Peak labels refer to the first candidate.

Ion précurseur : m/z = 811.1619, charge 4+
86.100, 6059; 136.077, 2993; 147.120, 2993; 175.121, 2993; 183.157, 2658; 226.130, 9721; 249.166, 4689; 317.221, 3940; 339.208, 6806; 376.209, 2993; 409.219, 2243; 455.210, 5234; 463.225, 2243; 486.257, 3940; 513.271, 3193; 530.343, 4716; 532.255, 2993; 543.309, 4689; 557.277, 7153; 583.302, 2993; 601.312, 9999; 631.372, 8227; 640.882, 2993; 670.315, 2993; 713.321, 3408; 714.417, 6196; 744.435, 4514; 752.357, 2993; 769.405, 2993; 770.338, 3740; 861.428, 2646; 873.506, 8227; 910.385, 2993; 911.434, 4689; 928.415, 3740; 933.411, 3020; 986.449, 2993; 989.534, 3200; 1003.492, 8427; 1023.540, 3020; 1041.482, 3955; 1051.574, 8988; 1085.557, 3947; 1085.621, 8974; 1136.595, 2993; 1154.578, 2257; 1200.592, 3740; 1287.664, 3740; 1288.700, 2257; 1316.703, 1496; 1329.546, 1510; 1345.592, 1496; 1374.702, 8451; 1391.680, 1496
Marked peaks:
m/z 317.221: y(3)
m/z 631.372: y(6)
m/z 873.506: y(8)
m/z 1200.592: y(11)
m/z 1287.664: y(12)
m/z 1374.702: y(13)
m/z 713.321: b(6)
m/z 770.338: b(7)
m/z 928.415: b(9)
m/z 1041.482: b(10)
m/z 1154.578: b(11)
m/z 486.257: y(9)-NH3++
m/z 910.385: b(9)-H2O
m/z 136.077: imm Y
Putative peptide: YIAYSDGASILPQLFDLSSDPDELTNVAVK, 90%
Error: +3.3 ppm | Cleavages seen: 11 of 29 | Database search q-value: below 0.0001 | Organism: Homo sapiens | Measured neutral mass: 3240.618 Da | Order taken from the database: Y1-D6, A8-S9, P12-L17, D20-D22, E23-L24, T25-V27, A28-K30

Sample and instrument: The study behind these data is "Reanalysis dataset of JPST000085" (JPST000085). The sample derives from Homo sapiens. Conditions of this sample: strain: 585A1 induced pluripotent stem cell line; material: cells. Proteins were subjected to digestion with trypsin. Acquired on TripleTOF 5600.